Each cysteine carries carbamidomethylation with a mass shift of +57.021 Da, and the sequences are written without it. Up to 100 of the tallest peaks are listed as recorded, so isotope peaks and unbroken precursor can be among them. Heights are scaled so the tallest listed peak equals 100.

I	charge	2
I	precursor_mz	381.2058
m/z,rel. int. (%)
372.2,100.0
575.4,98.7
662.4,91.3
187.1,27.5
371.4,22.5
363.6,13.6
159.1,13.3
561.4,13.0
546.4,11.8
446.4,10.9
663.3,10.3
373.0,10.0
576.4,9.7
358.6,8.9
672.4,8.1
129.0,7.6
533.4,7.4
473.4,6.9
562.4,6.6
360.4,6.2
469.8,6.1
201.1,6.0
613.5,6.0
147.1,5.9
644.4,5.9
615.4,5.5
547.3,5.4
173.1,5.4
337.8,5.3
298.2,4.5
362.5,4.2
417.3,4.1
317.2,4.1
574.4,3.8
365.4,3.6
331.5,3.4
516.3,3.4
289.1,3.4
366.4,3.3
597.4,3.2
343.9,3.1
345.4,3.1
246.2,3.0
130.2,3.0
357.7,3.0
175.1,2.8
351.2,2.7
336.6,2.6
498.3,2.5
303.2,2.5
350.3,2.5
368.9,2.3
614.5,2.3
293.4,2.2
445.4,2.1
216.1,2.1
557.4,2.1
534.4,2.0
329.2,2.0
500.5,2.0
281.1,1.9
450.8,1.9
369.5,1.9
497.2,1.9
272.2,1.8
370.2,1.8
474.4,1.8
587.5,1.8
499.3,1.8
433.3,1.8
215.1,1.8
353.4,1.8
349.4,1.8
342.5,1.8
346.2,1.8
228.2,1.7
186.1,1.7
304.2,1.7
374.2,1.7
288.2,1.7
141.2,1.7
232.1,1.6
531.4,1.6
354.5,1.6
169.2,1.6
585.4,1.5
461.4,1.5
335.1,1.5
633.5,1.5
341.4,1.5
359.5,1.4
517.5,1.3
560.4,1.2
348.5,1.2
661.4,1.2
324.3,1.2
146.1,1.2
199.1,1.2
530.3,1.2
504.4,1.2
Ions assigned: y2 = 246.2; y3 = 317.2; y4 = 446.4; y5 = 575.4; y6 = 662.4; b2 = 187.1; b4 = 445.4; b5 = 516.3; b6 = 615.4; y5-H2O = 557.4; y6-H2O = 644.4; b3-H2O = 298.2; b5-H2O = 498.3; b6-H2O = 597.4; a2 = 159.1; a4 = 417.3; parent-H2O^2+ = 372.2; b5 iso1 = 517.5; y5 iso1 = 576.4; y6 iso1 = 663.3
First choice: VSEEAVK
ID confidence: 99%
PTMs: none; Formula: C32H56N8O13; Mass error: +0.5 ppm; Cleavages seen: 6 of 6; Protein's organism: Mus musculus; Observed mass: 760.397 Da; Order not shown by the fragments: none

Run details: The biological material was derived from Mus musculus. Sample details: strain: Neuro2A; material: cells; extract: FLAG immunoprecipitate. Enzyme: trypsin. Run on LTQ Orbitrap. Fragment tolerance: 0.5 m/z.